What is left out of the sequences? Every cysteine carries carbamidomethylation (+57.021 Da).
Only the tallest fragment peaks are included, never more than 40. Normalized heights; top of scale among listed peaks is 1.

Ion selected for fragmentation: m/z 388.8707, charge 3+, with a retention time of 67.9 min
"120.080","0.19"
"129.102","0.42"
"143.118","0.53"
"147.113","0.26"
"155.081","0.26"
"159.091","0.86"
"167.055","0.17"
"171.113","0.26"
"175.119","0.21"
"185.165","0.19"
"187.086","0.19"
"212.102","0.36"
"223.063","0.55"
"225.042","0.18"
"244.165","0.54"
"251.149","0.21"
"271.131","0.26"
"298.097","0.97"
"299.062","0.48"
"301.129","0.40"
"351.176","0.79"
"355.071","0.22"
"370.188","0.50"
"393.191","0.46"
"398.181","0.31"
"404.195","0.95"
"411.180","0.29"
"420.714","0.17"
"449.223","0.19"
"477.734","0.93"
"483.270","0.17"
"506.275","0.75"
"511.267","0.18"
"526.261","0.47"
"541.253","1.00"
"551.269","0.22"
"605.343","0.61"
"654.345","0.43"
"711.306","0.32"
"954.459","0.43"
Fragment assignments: 147.11 [y_1 +K], 244.17 [y_2 +P], 404.20 [y_3 +C], 541.25 [y_4 +H], 271.13 [y_4(2+)], 654.35 [y_5 +L], 420.71 [y_6(2+) +W], 449.22 [y_7(2+) +G], 954.46 [y_8 +G], 477.73 [y_8(2+)], 526.26 [y_9(2+) +P], 351.18 [y_9(3+)], 511.27 [b_5], 129.10 [y_1-H2O], 483.27 [a_5], 212.10 [int. PGG], 301.13 [int. GGW], 398.18 [int. PGGW], 411.18 [int. LHC], 159.09 [Imm-W]
Best match: LPGGWLHCPK, firm, 99%
Modifications: only the fixed ones
Chemical formula: C54H81N15O12S
Theoretical neutral mass: 1163.5910 Da
Mass error: -0.6 ppm
Intensity explained: 56%
Bond coverage: 9 of 9
Protein: Solute carrier family 15 member 3 (SLC15A3, Q8IY34)
Organism: Homo sapiens
Precursor neutral mass: 1163.590 Da
Cleavage: one end was not made by the enzyme
Order taken from the database: none

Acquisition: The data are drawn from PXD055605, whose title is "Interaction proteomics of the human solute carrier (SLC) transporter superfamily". Organism(s): Homo sapiens. Recorded for this sample: strain: HEK 293 Jump In T-REx; material: cells; genotype: overexpression of strep-HA-tagged SLC15A3; treatment: doxycycline induction; dose: 1 µg/mL doxycycline; time: 24 h induction; medium: high-glucose DMEM with 10% FBS; extract: StrepTactin affinity purification. Digestion was done with trypsin. Note that the data were acquired on Q Exactive with HCD fragmentation.